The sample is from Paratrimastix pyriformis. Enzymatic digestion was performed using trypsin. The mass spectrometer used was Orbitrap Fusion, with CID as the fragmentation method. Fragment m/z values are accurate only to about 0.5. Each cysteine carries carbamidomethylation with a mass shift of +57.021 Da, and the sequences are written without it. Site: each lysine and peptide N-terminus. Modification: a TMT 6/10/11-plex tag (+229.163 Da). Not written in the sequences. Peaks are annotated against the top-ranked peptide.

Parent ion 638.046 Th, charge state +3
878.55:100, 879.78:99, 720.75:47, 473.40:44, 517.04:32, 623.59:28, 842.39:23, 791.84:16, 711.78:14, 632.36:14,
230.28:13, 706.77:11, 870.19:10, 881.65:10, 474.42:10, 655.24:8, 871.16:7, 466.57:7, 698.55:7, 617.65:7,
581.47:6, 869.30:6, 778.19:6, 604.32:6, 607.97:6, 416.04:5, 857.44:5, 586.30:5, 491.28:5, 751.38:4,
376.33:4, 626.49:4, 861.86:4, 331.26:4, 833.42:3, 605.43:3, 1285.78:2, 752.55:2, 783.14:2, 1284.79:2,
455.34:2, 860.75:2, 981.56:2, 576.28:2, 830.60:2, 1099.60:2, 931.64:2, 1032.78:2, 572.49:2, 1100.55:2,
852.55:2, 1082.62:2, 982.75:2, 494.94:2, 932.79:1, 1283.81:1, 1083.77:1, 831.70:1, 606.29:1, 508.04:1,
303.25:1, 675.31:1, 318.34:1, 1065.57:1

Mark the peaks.
- 376.33: y1 +K
- 473.40: y2 +P
- 830.60: y3 +K
- 416.04: y3²⁺
- 466.57: y4²⁺ +T
- 517.04: y5²⁺ +T
- 581.47: y6²⁺ +E
- 655.24: y7²⁺ +F
- 791.84: y9²⁺ +CL
- 331.26: b1 +T
- 604.32: b3 +CL
- 751.38: b4 +F
- 981.56: b6 +ET
- 1082.62: b7 +T
- 720.75: b8²⁺ +K
- 455.34: y2-H2O
- 586.30: b3-H2O
- 576.28: a3
- 711.78: y8²⁺ or b8-H2O²⁺
- 632.36: prec-H2O³⁺
- 474.42: y2 M+1
- 605.43: b3 M+1
- 752.55: b4 M+1
- 831.70: y3 M+1
- 982.75: b6 M+1

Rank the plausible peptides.
TCLFETTKPK (0.99)

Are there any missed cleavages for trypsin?
No.

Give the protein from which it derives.
Flavo-diiron protein FprA1 (PAPYR_9608, A0ABQ8UF57), residues 53 to 62; number of other genes with the same peptide: 1.

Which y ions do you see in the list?
y1, y2, y3, y4, y5, y6, y7 and y9.